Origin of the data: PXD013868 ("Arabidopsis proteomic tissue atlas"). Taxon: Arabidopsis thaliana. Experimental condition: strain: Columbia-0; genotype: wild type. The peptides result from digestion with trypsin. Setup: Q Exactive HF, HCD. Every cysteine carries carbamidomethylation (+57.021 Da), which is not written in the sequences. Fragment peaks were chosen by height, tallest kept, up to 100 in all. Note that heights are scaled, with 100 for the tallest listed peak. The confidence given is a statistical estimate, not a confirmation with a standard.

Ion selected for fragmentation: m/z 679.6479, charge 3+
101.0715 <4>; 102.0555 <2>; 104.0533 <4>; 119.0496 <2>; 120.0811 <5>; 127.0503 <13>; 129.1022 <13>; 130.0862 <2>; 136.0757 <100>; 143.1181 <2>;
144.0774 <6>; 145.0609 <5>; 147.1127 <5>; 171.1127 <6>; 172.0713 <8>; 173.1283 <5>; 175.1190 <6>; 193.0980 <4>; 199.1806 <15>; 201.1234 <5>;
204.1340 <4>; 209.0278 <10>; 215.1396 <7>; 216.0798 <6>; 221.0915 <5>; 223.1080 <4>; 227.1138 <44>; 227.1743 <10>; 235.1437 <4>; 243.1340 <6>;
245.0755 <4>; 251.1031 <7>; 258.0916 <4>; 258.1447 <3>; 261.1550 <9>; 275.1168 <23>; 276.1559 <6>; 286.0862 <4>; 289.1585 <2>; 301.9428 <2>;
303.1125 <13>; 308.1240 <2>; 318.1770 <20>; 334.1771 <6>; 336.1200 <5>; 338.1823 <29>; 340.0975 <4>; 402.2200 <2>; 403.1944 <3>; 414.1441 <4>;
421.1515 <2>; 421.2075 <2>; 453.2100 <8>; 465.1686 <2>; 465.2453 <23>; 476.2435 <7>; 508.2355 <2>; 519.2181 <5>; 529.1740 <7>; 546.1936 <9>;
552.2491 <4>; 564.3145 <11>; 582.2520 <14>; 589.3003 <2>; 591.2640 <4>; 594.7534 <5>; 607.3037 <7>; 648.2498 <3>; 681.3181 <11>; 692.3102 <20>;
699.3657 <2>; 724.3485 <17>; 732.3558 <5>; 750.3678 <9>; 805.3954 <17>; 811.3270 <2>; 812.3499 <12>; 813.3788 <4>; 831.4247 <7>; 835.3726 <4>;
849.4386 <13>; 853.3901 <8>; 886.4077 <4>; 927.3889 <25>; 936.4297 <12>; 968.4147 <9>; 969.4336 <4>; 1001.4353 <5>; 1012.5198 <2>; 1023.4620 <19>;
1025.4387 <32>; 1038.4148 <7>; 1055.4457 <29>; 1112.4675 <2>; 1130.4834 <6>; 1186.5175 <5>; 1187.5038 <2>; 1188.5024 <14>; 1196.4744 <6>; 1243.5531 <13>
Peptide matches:
- IEKDYTVYGDECVFGGGK [0.99]
Measured neutral mass: 2035.922 Da
Residues the ladder does not order: I1-E2, K3-T6
Identified fragments: y1 147.1127, y2 204.1340, y3 261.1550, y4 318.1770, y5 465.2453, y6 564.3145, y7 724.3485, y8 853.3901, y9 968.4147, y10 1025.4387, y11 1188.5024, y11(2+) 594.7534, b2 243.1340, b6 750.3678, b7 849.4386, y1-H2O 129.1022, y1-NH3 130.0862, y8-H2O 835.3726, b6-H2O 732.3558, b7-H2O 831.4247, a2 215.1396, int. GGG 172.0713, int. YGD 336.1200, immonium E 102.0555, immonium F 120.0811, immonium Y 136.0757
Probable second peptide in the scan: IGYSMITDAEEK (2+, m/z 678.82): b2 171.1127, y2 276.1559, b3 334.1771, b4 421.2075, b5 552.2491, y5 591.2640, y6 692.3102, y7 805.3954, y8 936.4297, y9 1023.4620, y11 1243.5531